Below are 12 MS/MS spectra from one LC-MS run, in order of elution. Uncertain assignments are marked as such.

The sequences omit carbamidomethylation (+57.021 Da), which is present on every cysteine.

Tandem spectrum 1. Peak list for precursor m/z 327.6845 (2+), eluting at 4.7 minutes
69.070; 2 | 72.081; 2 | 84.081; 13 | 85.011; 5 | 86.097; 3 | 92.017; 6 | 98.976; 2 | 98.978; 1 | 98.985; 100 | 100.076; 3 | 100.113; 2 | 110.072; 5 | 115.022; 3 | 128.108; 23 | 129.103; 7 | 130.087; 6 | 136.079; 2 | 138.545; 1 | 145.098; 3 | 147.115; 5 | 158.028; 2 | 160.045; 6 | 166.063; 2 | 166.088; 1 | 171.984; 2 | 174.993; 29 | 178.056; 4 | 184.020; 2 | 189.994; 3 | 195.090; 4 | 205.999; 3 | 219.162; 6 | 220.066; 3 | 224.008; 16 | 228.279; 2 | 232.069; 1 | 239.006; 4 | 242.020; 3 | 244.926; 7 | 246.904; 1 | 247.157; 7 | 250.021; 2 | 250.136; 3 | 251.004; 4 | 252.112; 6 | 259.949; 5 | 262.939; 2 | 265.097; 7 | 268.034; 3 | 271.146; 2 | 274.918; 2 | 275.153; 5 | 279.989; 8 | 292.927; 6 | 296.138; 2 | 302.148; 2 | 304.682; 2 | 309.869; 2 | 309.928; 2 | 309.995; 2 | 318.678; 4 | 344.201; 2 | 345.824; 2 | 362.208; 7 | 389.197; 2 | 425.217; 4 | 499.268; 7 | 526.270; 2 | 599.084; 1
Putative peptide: no reliable match

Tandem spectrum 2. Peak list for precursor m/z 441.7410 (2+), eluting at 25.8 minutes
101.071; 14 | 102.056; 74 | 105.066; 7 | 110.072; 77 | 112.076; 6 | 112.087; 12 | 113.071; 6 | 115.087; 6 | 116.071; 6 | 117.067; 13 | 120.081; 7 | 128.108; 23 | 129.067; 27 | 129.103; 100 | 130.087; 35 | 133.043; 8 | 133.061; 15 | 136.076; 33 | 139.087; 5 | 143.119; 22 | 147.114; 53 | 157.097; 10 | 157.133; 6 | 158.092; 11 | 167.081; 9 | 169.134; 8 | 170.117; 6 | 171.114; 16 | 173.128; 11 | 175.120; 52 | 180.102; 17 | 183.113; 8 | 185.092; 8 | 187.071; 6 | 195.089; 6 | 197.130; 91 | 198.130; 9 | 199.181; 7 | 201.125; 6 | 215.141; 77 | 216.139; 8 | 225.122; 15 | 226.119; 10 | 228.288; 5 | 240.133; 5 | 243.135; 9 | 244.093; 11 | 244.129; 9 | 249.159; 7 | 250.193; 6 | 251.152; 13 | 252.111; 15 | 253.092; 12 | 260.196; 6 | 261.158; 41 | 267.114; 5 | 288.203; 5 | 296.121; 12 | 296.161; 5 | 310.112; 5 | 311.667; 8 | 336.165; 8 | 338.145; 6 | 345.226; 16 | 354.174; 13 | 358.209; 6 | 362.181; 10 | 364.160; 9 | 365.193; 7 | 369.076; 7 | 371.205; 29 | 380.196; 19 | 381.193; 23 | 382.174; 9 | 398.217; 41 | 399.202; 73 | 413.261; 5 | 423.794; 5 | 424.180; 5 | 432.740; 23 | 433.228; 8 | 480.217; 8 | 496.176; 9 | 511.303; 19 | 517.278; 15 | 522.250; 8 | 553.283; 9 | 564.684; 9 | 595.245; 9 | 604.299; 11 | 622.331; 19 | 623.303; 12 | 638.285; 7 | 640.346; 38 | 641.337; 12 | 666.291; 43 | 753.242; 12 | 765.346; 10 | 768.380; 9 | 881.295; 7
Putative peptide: EIELHNK [80%]; else none of these [20%]
Assignments: 102.056 a(1), 110.072 imm H, 129.103 y(1)-H2O, 130.087 y(1)-NH3, 147.114 y(1), 215.141 a(2), 225.122 b(2)-H2O, 243.135 b(2), 244.129 y(2)-NH3, 261.158 y(2), 311.667 b(5)²⁺, 354.174 b(3)-H2O, 365.193 LHN internal, 380.196 ELH internal, 381.193 y(3)-NH3, 398.217 y(3), 432.740 precursor-H2O²⁺, 433.228 precursor-NH3²⁺, 511.303 y(4), 622.331 b(5), 640.346 y(5)

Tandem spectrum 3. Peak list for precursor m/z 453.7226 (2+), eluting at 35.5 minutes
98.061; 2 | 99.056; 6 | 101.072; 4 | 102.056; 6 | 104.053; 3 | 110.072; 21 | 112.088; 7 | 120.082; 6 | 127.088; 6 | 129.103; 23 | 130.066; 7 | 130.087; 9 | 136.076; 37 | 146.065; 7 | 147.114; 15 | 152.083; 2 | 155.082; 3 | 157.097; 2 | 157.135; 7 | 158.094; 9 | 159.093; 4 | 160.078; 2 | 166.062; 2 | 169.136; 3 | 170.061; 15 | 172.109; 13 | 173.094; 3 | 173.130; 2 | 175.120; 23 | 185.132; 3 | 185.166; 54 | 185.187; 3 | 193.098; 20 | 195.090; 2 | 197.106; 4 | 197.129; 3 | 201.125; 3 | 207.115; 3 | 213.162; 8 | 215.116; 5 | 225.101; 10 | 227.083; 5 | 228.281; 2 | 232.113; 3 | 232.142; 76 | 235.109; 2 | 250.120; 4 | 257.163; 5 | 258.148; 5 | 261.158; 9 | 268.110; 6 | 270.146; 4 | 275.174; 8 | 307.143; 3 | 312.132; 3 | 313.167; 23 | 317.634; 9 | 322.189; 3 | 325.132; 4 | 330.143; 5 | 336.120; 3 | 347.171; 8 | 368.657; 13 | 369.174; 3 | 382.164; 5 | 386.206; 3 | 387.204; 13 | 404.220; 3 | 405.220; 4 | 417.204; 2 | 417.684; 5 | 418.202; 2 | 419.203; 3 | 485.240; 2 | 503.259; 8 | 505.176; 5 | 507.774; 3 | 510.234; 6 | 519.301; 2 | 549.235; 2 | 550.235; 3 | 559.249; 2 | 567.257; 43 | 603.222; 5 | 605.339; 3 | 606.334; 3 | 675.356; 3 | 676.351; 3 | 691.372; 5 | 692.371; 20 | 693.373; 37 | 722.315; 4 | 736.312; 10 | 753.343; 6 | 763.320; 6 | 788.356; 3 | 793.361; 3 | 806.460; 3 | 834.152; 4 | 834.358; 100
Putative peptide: IAYGDPDR [75%]; else none of these [25%]
Assignments: 112.088 imm R-NH3, 136.076 imm Y, 157.135 a(2), 158.094 y(1)-NH3, 175.120 y(1), 185.132 b(2), 387.204 y(3), 405.220 b(4), 559.249 y(5), 722.315 y(6), 793.361 y(7)

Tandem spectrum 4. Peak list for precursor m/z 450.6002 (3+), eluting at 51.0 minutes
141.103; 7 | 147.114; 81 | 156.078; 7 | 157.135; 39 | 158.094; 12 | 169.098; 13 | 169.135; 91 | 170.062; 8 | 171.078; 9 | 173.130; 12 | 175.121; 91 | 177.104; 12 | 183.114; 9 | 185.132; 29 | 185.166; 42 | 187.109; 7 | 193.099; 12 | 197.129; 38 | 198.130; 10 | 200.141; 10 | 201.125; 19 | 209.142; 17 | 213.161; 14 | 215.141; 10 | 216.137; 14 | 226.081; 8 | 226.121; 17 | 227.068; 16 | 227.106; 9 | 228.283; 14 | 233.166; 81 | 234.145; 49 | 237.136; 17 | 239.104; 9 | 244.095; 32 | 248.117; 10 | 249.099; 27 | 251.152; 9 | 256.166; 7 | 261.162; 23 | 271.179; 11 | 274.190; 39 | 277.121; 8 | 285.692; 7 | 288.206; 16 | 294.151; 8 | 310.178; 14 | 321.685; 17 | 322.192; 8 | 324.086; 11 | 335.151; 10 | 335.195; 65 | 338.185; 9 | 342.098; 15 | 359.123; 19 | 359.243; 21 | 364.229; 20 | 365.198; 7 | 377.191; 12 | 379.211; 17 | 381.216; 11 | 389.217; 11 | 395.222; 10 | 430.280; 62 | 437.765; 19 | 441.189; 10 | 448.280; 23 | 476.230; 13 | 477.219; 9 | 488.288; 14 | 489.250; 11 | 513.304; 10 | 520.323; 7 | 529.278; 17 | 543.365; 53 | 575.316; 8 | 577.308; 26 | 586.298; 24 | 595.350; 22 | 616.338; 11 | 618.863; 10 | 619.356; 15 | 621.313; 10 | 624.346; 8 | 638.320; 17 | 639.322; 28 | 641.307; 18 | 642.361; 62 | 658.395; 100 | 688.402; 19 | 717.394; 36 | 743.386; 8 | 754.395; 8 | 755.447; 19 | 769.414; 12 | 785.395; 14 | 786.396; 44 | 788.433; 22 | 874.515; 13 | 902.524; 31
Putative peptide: IKREDIFITSK [95%]
Bonds covered: 6 of 10
Assignments: 147.114 y(1), 216.137 y(2)-H2O, 234.145 y(2), 321.685 b(5)²⁺, 335.195 y(3), 448.280 y(4), 595.350 y(5), 624.346 b(5)-H2O, 642.361 b(5), 755.447 b(6), 874.515 a(7), 902.524 b(7)

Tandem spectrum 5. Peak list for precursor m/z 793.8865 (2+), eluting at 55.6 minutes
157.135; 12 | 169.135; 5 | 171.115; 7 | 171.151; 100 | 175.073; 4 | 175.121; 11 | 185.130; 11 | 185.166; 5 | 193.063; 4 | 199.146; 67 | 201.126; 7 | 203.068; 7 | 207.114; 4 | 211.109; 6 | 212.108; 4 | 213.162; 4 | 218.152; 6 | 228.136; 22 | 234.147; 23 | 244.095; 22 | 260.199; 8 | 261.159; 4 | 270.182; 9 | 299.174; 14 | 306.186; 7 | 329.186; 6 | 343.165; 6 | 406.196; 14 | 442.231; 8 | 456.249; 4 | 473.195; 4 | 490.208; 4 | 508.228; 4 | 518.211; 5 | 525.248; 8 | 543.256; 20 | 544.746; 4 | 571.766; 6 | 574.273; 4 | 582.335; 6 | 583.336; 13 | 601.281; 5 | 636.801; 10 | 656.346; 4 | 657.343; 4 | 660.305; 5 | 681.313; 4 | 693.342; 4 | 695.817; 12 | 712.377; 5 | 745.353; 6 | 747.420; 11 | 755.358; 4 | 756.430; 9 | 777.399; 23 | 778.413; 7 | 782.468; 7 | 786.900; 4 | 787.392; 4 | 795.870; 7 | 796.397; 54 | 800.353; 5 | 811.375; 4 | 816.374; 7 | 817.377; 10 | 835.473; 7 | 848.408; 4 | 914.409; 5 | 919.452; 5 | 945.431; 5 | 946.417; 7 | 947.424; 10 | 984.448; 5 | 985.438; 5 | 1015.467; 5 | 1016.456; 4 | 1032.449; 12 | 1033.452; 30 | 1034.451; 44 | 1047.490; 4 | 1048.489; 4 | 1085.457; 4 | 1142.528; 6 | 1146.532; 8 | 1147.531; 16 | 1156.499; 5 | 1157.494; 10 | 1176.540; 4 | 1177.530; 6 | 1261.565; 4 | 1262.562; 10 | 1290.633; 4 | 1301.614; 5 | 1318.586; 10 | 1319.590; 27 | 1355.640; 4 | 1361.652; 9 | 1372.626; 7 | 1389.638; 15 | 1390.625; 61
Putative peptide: VVAGDISECLHGDSK [90%]
Bonds covered: 9 of 14; Protein: Heparanase (A0A8R1WL61); Position in protein: 198-212
Assignments: 171.151 a(2), 199.146 b(2), 228.136 VAG internal, 234.147 y(2), 244.095 AGD internal, 270.182 b(3), 343.165 VAGD internal, 406.196 y(4), 442.231 b(5), 525.248 y(5)-H2O, 543.256 y(5), 656.346 y(6), 816.374 y(7), 1032.449 y(9)

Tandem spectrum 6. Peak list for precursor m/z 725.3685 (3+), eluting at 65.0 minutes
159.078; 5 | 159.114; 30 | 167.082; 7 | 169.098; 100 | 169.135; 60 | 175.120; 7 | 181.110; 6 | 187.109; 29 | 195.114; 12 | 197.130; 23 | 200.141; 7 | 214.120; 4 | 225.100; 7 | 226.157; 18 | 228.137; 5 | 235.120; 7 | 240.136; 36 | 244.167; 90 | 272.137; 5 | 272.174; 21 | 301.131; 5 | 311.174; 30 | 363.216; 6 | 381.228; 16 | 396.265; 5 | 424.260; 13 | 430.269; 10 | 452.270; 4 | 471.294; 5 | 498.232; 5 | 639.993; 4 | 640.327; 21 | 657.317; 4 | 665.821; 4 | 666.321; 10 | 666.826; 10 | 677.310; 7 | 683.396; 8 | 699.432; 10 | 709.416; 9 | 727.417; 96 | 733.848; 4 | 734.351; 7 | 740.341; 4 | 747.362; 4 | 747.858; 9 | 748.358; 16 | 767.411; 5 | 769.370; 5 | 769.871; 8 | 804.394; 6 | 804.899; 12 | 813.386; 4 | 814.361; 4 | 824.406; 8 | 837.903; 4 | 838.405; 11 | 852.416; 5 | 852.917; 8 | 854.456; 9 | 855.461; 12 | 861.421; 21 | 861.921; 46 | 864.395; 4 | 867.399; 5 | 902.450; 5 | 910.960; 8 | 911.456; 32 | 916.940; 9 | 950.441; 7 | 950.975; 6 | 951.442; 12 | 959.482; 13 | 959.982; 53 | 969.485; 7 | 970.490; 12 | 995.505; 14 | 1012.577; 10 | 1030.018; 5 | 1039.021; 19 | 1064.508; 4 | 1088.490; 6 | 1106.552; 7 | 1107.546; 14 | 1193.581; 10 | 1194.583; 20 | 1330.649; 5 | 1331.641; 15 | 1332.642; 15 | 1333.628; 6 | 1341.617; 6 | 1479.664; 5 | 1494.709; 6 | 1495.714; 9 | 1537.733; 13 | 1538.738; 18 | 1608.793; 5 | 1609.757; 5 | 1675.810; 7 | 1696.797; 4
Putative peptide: unknown

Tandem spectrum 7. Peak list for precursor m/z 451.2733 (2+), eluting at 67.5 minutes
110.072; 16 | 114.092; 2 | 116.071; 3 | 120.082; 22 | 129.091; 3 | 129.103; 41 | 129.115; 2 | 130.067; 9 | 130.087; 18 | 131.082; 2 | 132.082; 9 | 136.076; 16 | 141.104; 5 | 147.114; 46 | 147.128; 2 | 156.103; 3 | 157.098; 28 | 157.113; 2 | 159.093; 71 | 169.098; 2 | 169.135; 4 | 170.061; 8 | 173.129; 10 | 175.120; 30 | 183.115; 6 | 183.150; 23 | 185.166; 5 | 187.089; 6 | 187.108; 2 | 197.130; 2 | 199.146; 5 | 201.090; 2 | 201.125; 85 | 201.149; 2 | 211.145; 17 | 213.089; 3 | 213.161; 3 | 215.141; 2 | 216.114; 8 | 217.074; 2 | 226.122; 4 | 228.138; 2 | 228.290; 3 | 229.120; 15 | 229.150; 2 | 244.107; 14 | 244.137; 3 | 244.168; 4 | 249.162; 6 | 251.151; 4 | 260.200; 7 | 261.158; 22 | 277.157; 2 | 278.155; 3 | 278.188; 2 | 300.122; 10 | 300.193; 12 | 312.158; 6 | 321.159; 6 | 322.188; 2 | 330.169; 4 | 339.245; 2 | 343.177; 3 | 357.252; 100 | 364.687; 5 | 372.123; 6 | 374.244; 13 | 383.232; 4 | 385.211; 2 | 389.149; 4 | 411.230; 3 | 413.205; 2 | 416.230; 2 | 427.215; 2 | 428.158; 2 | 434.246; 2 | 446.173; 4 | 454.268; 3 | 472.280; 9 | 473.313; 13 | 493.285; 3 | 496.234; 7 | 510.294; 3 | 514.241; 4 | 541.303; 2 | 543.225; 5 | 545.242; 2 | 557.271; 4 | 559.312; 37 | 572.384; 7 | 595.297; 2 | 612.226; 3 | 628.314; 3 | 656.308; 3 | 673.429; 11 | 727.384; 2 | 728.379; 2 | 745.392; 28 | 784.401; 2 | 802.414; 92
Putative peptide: DLTVVINK [95%]
Bonds covered: 6 of 7; Protein: Nuclear migration protein nudC (692957, Q2F5N8); Position in protein: 192-199
Assignments: 129.103 y(1)-H2O, 130.087 y(1)-NH3, 147.114 y(1), 201.125 a(2), 229.120 b(2), 261.158 y(2), 300.193 TVV internal, 312.158 b(3)-H2O, 330.169 b(3), 374.244 y(3), 411.230 b(4)-H2O, 473.313 y(4), 510.294 b(5)-H2O, 572.384 y(5), 673.429 y(6)

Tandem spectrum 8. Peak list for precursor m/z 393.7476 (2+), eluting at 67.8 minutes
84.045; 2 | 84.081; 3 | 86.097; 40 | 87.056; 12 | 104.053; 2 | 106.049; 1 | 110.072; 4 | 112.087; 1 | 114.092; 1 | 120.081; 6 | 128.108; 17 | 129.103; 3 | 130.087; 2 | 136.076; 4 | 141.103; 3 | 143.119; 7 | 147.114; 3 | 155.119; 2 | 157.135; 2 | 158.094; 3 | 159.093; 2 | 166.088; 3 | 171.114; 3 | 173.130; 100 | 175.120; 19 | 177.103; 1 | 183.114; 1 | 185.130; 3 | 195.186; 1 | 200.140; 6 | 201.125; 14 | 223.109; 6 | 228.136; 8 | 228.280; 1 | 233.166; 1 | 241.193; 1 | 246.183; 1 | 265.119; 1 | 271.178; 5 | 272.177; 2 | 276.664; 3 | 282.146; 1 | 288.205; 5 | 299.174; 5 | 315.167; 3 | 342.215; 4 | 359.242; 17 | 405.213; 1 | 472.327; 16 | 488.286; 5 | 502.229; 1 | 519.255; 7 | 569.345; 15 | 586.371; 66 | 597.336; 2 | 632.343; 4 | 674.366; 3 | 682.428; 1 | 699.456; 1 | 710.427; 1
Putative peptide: SLNLALR [95%]
Bonds covered: 6 of 6
Assignments: 86.097 imm L/I, 87.056 imm N, 112.087 imm R-NH3, 157.135 LA-CO internal, 158.094 y(1)-NH3, 173.130 a(2), 175.120 y(1), 183.114 b(2)-H2O, 185.130 LA internal, 200.140 LN-CO internal, 201.125 b(2), 228.136 LN internal, 271.178 y(2)-NH3, 288.205 y(2), 299.174 NLA internal, 315.167 b(3), 342.215 y(3)-NH3, 359.242 y(3), 472.327 y(4), 569.345 y(5)-NH3, 586.371 y(5), 682.428 y(6)-NH3, 699.456 y(6)

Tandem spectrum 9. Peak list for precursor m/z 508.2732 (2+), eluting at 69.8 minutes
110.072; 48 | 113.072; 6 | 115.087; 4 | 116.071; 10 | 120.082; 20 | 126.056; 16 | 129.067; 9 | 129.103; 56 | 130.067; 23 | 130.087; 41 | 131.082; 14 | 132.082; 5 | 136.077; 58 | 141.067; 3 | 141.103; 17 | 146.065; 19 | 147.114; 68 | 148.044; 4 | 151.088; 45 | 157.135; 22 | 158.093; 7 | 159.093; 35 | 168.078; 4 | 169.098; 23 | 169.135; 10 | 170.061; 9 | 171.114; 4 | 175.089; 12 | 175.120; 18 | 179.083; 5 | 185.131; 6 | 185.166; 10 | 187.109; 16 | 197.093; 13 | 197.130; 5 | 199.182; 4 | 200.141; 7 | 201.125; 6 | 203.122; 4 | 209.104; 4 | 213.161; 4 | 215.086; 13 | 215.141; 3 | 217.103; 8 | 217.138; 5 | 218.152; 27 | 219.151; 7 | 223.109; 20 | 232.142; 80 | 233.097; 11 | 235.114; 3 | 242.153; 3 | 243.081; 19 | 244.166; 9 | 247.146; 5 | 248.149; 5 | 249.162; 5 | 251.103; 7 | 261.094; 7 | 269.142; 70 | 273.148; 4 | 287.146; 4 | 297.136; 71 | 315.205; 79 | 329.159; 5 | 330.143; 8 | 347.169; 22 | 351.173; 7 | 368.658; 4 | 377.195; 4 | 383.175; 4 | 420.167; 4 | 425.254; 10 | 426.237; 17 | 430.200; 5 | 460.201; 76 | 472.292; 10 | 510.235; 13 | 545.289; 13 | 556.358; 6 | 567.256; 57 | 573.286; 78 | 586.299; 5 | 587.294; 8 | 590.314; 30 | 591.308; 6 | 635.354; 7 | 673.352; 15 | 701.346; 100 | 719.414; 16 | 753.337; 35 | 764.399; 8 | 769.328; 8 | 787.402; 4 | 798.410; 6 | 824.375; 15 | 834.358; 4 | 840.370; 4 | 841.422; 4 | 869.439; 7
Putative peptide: no reliable match

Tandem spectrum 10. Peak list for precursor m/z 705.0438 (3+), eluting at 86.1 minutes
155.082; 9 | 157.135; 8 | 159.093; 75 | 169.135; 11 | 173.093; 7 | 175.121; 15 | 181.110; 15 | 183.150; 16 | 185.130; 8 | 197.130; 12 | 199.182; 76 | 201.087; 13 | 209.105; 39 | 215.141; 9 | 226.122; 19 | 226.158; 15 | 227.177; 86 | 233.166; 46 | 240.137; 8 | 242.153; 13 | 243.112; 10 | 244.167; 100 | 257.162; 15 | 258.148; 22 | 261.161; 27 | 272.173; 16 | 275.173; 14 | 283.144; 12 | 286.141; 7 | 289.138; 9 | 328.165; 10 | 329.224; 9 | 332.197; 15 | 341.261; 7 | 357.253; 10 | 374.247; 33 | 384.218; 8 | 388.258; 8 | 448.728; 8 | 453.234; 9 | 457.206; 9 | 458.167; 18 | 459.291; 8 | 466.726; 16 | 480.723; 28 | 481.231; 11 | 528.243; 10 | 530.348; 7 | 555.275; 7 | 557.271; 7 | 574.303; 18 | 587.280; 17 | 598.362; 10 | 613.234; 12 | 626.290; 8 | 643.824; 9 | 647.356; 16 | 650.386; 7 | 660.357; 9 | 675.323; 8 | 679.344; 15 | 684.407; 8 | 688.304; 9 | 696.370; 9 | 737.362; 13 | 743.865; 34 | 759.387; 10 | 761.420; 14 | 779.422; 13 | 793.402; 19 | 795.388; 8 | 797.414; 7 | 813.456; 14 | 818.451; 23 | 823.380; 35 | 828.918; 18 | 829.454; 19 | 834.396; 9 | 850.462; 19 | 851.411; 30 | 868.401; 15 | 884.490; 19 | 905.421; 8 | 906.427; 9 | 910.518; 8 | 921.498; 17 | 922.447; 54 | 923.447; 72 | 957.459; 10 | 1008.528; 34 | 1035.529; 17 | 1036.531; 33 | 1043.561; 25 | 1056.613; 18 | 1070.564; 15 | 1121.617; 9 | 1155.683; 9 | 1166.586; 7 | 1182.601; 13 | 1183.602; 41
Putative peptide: KLVEQYGPQWAENNVIPK [98%]
Bonds covered: 10 of 17
Assignments: 159.093 imm W, 226.158 y(2)-H2O, 244.167 y(2), 341.261 b(3), 357.253 y(3), 598.362 b(5), 684.407 y(6), 761.420 b(6), 813.456 y(7), 818.451 b(7), 884.490 y(8), 1043.561 b(9), 1070.564 y(9)
Probable second peptide in the scan: ILFIANYNQNAK (2+), giving 227.177 b(2), 332.197 y(3), 374.247 b(3), 574.303 y(5), 737.362 y(6), 851.411 y(7), 922.447 y(8), 1035.529 y(9), 1182.601 y(10)

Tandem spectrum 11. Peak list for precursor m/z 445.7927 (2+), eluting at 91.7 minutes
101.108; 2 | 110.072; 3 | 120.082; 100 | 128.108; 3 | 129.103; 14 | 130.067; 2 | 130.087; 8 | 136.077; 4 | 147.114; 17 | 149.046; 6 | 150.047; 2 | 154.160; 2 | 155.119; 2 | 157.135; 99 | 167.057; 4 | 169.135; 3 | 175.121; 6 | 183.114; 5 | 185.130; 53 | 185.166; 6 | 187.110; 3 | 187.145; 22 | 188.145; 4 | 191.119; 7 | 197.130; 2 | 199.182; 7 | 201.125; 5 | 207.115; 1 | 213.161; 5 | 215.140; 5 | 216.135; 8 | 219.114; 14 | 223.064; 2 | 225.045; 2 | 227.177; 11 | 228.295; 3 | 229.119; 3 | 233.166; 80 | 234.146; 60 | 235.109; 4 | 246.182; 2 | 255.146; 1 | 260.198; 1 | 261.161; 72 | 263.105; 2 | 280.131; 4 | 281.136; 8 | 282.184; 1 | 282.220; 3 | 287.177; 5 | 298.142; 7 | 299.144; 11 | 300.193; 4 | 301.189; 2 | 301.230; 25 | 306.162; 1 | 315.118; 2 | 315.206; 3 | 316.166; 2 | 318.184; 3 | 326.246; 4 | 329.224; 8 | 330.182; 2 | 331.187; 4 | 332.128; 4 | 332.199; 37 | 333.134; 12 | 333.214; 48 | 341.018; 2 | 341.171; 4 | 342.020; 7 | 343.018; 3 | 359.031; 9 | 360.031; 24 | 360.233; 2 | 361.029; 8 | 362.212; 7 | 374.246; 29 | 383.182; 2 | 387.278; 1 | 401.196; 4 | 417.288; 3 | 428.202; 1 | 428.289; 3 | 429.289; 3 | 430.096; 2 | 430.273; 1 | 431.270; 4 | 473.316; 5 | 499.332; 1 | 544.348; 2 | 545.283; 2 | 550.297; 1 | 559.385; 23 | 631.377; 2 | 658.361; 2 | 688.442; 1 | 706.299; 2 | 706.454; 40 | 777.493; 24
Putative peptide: LAFIIVSK [90%]
Bonds covered: 6 of 7; Protein: Piwi-like protein Siwi (Siwi, A8D8P8); Position in protein: 773-780
Assignments: 101.108 imm K, 120.082 imm F, 129.103 y(1)-H2O, 130.087 y(1)-NH3, 147.114 y(1), 157.135 a(2), 185.130 b(2), 185.166 IV-CO internal, 187.110 VS internal, 191.119 AF-CO internal, 199.182 II-CO internal, 213.161 IV internal, 215.140 y(4)-NH3²⁺, 216.135 y(2)-H2O, 219.114 AF internal, 227.177 II internal, 233.166 FI-CO internal, 234.146 y(2), 261.161 FI internal, 282.184 IVS-H2O internal, 300.193 IVS internal, 315.206 y(3)-H2O, 326.246 IIV internal, 332.199 b(3), 333.214 y(3), 374.246 FII internal, 428.289 y(4)-H2O, 473.316 FIIV internal, 559.385 y(5), 688.442 y(6)-H2O, 706.454 y(6), 777.493 y(7)

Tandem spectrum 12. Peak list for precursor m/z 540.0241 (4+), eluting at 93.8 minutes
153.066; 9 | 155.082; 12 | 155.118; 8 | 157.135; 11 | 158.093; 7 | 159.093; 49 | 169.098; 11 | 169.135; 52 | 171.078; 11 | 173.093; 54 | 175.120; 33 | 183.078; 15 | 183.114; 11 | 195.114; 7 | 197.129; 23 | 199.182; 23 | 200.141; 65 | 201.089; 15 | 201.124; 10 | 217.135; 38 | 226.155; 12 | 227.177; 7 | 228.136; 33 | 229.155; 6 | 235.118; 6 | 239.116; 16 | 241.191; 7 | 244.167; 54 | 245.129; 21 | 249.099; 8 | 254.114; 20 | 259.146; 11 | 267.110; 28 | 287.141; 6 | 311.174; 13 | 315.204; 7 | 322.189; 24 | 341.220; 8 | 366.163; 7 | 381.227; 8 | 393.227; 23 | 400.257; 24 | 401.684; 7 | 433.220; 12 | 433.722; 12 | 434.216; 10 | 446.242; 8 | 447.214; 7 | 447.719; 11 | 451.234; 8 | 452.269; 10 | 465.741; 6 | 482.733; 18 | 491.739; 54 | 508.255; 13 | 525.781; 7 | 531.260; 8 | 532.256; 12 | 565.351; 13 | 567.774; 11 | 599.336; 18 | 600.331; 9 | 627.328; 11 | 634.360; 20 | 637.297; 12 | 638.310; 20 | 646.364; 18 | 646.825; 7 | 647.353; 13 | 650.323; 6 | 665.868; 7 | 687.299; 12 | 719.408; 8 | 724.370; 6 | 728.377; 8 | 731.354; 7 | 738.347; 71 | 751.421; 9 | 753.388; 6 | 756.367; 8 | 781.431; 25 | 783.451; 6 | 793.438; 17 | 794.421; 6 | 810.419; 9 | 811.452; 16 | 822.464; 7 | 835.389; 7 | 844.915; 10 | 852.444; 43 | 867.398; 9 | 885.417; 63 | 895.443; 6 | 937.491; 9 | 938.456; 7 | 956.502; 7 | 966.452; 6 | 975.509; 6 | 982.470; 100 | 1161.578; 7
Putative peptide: no reliable match

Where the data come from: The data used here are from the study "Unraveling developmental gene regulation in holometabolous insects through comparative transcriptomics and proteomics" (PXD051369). Source organism: Bombyx mori. Recorded for this sample: material: whole animal; time: egg, freshly laid (white); stage: egg. The digestion used trypsin. Spectra from Orbitrap Exploris 480, fragmentation method HCD.